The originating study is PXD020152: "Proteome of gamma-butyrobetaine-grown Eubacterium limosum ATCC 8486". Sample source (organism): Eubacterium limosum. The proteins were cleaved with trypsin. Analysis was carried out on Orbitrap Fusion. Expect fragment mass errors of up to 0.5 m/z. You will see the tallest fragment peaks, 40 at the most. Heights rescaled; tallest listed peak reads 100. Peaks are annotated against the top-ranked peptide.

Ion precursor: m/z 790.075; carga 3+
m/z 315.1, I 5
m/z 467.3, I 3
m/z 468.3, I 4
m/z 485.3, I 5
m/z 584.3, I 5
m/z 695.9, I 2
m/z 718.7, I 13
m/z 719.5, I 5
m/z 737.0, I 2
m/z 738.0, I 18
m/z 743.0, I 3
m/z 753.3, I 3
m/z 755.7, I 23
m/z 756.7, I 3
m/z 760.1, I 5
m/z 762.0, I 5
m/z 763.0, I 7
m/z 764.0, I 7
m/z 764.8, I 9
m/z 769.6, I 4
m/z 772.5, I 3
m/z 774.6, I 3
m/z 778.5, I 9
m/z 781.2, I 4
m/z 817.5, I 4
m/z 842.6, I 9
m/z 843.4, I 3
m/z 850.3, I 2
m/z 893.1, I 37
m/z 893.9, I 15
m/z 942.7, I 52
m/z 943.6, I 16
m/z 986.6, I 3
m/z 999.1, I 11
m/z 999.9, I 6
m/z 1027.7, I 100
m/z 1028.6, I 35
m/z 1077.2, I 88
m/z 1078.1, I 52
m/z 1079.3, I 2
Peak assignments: 842.6 is y14++, 893.1 is y15++, 942.7 is y16++, 999.1 is y17++, 1027.7 is y18++, 1077.2 is y19++, 315.1 is b3, 485.3 is b5, 584.3 is b6, 769.6 is b14++, 467.3 is b5-H2O, 468.3 is b5-NH3, 718.7 is y19+++ or y6
Best candidate: SQVGLVTC[+57.0215]TAIDEYLDNTIKK (prob. 90%)
PTMs: carbamidomethylation on C8 | Chemical formula: C102H170N26O36S | Matched intensity: 57% | Bonds covered: 7 of 20 | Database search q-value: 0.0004 | Observed mass: 2367.203 Da | Order not fixed by the main ion series: S1-Q2, C8-Y14, L15-K21